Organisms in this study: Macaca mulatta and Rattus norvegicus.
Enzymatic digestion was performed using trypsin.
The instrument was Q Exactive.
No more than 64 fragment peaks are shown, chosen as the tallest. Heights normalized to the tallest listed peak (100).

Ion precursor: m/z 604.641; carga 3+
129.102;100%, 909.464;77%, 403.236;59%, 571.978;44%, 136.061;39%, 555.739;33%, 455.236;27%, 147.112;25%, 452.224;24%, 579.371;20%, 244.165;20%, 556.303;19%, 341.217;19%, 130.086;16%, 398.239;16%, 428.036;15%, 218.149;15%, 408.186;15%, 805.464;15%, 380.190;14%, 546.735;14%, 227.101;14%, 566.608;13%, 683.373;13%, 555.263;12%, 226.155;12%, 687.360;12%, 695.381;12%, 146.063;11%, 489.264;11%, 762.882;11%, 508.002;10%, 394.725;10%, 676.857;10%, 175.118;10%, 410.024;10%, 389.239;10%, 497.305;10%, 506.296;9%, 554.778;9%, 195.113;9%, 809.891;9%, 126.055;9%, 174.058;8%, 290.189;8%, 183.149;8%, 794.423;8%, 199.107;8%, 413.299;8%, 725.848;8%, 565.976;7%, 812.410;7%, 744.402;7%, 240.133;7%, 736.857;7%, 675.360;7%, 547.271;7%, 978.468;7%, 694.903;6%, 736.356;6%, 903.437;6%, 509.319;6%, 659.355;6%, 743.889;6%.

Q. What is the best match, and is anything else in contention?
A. KRKPS[Phospho]PEPEGEVGPPK 0.99

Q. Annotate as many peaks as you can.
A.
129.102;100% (y1-H2O), 909.464;77% (y9), 403.236;59% (b7-H3PO4^2), 571.978;44% (parent-H3PO4^3), 136.061;39% (?), 555.739;33% (?), 455.236;27% (y9^2), 147.112;25% (y1), 452.224;24% (b7^2), 579.371;20% (b5-H3PO4), 244.165;20% (y2), 556.303;19% (?), 341.217;19% (y3), 130.086;16% (y1-NH3), 398.239;16% (y4), 428.036;15% (?), 218.149;15% (?), 408.186;15% (?), 805.464;15% (b7-H3PO4), 380.190;14% (?), 546.735;14% (?), 227.101;14% (int PE), 566.608;13% (?), 683.373;13% (y7), 555.263;12% (?), 226.155;12% (y2-H2O), 687.360;12% (b13-H3PO4^2), 695.381;12% (?), 146.063;11% (?), 489.264;11% (?), 762.882;11% (?), 508.002;10% (?), 394.725;10% (?), 676.857;10% (?), 175.118;10% (?), 410.024;10% (?), 389.239;10% (?), 497.305;10% (y5), 506.296;9% (?), 554.778;9% (?), 195.113;9% (int PP), 809.891;9% (?), 126.055;9% (?), 174.058;8% (?), 290.189;8% (b5-H3PO4^2), 183.149;8% (?), 794.423;8% (?), 199.107;8% (int PE-CO), 413.299;8% (b3), 725.848;8% (?), 565.976;7% (?), 812.410;7% (y8), 744.402;7% (?), 240.133;7% (?), 736.857;7% (b13^2+i), 675.360;7% (?), 547.271;7% (?), 978.468;7% (?), 694.903;6% (?), 736.356;6% (b13^2), 903.437;6% (b7), 509.319;6% (?), 659.355;6% (?), 743.889;6% (?).